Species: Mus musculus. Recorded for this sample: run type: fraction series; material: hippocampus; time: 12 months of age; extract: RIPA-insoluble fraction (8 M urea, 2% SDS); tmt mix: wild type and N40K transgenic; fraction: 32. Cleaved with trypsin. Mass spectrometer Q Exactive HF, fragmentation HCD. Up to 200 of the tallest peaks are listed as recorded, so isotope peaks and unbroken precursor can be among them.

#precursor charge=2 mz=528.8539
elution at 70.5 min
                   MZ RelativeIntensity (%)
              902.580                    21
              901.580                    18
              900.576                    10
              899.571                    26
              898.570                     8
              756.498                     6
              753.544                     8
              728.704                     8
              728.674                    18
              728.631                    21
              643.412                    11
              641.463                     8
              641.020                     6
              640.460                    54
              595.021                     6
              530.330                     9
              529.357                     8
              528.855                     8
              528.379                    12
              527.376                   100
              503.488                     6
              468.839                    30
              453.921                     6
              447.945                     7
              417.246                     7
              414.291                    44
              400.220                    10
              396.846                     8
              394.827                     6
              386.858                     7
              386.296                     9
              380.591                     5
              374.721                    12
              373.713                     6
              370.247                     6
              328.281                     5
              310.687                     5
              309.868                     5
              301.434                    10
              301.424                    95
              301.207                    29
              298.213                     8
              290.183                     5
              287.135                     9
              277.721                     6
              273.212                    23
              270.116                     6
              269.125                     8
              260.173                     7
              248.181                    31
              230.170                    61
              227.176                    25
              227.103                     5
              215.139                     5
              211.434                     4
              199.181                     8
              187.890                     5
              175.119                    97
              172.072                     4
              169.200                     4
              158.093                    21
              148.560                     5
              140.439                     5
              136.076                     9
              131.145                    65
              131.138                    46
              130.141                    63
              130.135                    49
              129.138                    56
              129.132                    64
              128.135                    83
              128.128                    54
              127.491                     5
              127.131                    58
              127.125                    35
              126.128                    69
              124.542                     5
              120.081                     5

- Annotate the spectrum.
  y1 +R at 175.12, y3 +LE at 417.25, y5 +LL at 643.41, y6 +L at 756.50, b1 +[+229.1629]-A at 301.21, b2 +L at 414.29, b4 +LL at 640.46, b5 +L at 753.54, y1-NH3 at 158.09, y2-NH3 at 287.14, y3-NH3 at 400.22, a1 at 273.21, a2 at 386.30, precursor++ at 528.86, cleaved tag at 230.17, tag reporter at 126.13, tag reporter at 127.13, tag reporter at 127.13, tag reporter at 128.13, tag reporter at 128.14, tag reporter at 129.13, tag reporter at 129.14, tag reporter at 130.14, tag reporter at 130.14, tag reporter at 131.14, tag reporter at 131.15, precursor++ 13C at 529.36, b4 13C at 641.46

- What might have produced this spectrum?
  #1 [+229.1629]-ALLLLER (0.95)

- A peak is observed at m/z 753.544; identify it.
  mz=753.544; ion=b5; description=the first 5 residues (ALLLL), charge 1+

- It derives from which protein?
  Telomere length regulation protein TEL2 homolog (Telo2, Q9DC40), residues 821 to 827 (not unique: other genes encoding it, 3).

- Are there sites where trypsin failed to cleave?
  No, none.

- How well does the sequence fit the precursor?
  The calculated m/z equals 528.8526; accordingly, the error equals +2.5 ppm.